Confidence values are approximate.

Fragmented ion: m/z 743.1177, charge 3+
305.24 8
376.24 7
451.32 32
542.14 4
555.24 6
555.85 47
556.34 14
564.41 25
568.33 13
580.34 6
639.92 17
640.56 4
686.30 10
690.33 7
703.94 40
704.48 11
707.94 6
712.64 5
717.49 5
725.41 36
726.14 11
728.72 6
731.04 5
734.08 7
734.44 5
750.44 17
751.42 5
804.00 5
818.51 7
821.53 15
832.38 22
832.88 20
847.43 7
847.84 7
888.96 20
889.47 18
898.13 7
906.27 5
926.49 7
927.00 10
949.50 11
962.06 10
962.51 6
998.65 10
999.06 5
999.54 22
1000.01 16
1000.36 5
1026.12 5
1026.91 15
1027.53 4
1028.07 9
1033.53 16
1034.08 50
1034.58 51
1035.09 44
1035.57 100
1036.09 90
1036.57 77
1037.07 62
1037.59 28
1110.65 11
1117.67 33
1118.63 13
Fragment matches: 451.32 -> y1 +K(tmtpro); 564.41 -> y2 +L; 750.44 -> y3 +W; 821.53 -> y4 +A; 949.50 -> y5 +Q; 1117.67 -> y7 +PA; 804.00 -> y9^2 +GK(tmtpro); 847.43 -> y10^2 +S; 898.13 -> y11^2 +T; 927.00 -> y12^2 +G; 376.24 -> b1 +(tmtpro)-A; 1110.65 -> b6; 555.85 -> b6^2; 639.92 -> b8^2 +PA; 703.94 -> b9^2 +Q; 832.38 -> b11^2 +AW; 888.96 -> b12^2 or y11-18^2; 751.42 -> y3 isotope; 1118.63 -> y7 isotope
Ranked matches: {"(tmtpro)-AGTSGK(tmtpro)PAQAWLK(tmtpro)": 0.99}
PTMs: a TMTpro tag on the N-terminus, a TMTpro tag on K6 and a TMTpro tag on K13
Molecular formula: C83[13C]21H170N20[15N]6O26
Calculated monoisotopic mass: 2226.3306 Da
Share of listed intensity explained: 29%
Bonds covered: 10 of 12
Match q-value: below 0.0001
Protein match: FAD-linked oxidoreductase family (KY5_3818, A0A291QBF2)

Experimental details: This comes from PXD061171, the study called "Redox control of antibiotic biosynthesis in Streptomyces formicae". The sample comes from Streptomyces formicae. The sample: material: whole-cell biomass; medium: SFM agar; time: 5 days growth. The sample was digested using trypsin. Instrument and fragmentation method: Orbitrap Eclipse, CID. MS2 resolution: low (0.5 m/z tolerance).